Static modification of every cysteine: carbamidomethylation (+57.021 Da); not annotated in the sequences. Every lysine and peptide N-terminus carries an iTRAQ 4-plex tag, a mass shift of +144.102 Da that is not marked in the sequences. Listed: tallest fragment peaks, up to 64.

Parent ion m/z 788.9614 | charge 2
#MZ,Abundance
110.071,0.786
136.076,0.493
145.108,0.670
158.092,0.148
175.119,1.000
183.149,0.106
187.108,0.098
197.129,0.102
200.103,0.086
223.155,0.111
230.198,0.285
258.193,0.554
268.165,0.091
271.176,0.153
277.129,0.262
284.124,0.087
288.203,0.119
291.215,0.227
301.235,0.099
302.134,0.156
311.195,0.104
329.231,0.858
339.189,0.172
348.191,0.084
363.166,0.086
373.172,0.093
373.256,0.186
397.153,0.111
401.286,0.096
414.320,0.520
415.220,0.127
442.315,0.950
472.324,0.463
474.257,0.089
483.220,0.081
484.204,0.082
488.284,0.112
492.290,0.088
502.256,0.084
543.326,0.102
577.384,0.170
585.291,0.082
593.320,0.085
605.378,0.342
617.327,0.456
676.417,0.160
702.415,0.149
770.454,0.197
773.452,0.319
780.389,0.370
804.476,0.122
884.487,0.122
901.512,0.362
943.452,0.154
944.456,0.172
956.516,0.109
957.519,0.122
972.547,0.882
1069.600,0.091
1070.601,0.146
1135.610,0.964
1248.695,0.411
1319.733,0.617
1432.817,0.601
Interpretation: LALYAQATEALLR - 99%
Modifications: only the fixed ones
Formula: C69[13C]3H121N18[15N]O20
Share of listed intensity explained: 68%
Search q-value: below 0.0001
Protein match: Nondiscriminating glutamyl-tRNA synthetase EARS2, mitochondrial (Ears2, Q9CXJ1)
Location: 121-133
Organism: Mus musculus
Order not fixed by the main ion series: T8-E9
Peak labels: 175.119 -> y1, 288.203 -> y2, 401.286 -> y3, 472.324 -> y4, 702.415 -> y6, 773.452 -> y7, 901.512 -> y8, 972.547 -> y9, 1135.610 -> y10, 1248.695 -> y11, 1319.733 -> y12, 258.193 -> b1, 329.231 -> b2, 442.315 -> b3, 605.378 -> b4, 676.417 -> b5, 804.476 -> b6, 158.092 -> y1-17, 271.176 -> y2-17, 884.487 -> y8-17, 230.198 -> a1, 301.235 -> a2, 414.320 -> a3, 577.384 -> a4, 200.103 -> int(AQ), 284.124 -> int(ATE-18), 302.134 -> int(ATE), 348.191 -> int(ALY), 363.166 -> int(YAQ), 373.172 -> int(ATEA), 415.220 -> int(TEAL), 136.076 -> Imm-Y, 145.108 -> whole tag

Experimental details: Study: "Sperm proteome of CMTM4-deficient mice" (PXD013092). Sample species: Mus musculus. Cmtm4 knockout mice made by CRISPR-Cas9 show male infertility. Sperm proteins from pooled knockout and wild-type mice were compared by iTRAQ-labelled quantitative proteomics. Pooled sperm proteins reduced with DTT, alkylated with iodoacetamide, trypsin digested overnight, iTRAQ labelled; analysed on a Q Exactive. Recorded for this sample: material: sperm; itraq mix: Cmtm4 knockout and wild type. Digestion of the proteins employed trypsin. The measurements were made on Q Exactive.